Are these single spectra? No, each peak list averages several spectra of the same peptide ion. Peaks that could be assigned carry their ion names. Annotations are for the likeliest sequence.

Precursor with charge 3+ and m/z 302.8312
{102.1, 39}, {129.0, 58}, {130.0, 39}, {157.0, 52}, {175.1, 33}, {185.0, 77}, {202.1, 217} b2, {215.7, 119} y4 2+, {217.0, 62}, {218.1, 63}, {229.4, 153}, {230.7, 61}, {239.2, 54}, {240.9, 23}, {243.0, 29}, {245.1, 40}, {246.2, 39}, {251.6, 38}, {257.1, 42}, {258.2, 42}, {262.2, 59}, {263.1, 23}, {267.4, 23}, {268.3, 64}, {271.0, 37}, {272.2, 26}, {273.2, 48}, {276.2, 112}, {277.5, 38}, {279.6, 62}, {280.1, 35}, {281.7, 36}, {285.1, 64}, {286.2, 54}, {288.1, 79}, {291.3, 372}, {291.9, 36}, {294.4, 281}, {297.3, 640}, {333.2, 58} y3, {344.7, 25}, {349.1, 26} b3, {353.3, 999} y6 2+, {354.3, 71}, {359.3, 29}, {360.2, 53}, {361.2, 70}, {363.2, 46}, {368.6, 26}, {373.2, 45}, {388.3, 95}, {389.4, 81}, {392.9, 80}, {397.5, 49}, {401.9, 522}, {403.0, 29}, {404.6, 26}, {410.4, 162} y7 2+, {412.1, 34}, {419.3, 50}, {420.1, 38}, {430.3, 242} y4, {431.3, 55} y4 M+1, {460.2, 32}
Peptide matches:
- SNFKPSAR, high
Modified residues: none; Elemental formula: C39H63N13O12; Share of listed intensity explained: 30%; Backbone bonds with an ion: 5 of 7; Protein match: Luciferase-like monooxygenase (yhbW, P0ADV5); Position in protein: 207-214; Protein's organism: Escherichia coli; Order taken from the database: S6-R8

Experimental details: Species of origin: Escherichia coli. Fragmentation type: CID. Fragment m/z values are accurate only to about 0.5.